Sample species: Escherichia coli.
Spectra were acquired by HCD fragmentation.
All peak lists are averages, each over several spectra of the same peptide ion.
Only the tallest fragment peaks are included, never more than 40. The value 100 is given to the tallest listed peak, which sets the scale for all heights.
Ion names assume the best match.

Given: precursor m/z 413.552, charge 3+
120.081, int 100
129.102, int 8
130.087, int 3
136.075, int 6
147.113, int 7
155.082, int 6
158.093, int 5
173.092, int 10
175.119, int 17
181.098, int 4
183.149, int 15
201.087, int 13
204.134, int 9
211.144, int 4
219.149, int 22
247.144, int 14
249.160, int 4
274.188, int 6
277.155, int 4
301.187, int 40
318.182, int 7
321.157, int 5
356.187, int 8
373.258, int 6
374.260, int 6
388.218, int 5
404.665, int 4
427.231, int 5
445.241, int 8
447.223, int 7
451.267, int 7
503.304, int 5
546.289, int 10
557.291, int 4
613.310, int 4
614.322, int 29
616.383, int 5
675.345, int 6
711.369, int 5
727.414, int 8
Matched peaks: [(120.081, "F immonium"), (129.102, "y1-H2O"), (130.087, "y1-NH3"), (147.113, "y1"), (155.082, "int PG"), (173.092, "int AE-CO"), (201.087, "int AE"), (204.134, "y2"), (219.149, "a2"), (247.144, "b2"), (301.187, "y3"), (318.182, "b3"), (388.218, "y4"), (427.231, "y5-H2O"), (445.241, "y5"), (447.223, "b4"), (546.289, "b5"), (675.345, "b6-H2O")]
Putative IDs:
  FVAEVFTGSPGK [99%]
Molecular formula: C58H87N13O17 | Matched intensity: 63% | Organism: Escherichia coli